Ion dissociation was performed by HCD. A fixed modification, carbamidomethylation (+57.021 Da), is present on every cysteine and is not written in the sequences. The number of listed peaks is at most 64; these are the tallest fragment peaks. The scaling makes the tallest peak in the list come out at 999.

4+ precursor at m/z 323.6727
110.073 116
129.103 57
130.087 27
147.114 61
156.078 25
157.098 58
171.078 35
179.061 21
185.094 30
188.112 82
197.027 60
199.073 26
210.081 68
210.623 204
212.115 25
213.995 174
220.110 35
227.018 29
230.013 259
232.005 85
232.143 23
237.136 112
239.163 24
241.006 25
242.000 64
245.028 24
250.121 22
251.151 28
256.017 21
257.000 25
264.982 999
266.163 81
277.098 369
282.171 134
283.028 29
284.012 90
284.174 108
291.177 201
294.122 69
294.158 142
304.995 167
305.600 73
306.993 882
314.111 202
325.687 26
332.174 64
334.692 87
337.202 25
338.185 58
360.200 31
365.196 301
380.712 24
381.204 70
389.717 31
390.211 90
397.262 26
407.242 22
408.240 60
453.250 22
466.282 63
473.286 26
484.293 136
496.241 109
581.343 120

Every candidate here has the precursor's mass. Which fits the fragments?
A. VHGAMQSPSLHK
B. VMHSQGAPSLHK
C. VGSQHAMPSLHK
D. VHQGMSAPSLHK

A - VHGAMQSPSLHK.

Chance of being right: 99%
Fragment annotation:
147.114  y1
284.174  y2
397.262  y3
484.293  y4
581.343  y5
291.177  y5++
334.692  y6++
237.136  b2
294.158  b3
365.196  b4
496.241  b5
129.103  y1-H2O
130.087  y1-NH3
466.282  y4-H2O
282.171  y5-H2O++
325.687  y6-H2O++
389.717  y7-H2O++
390.211  y7-NH3++
266.163  a3
337.202  a4
338.185  internal SLH
110.073  Imm-H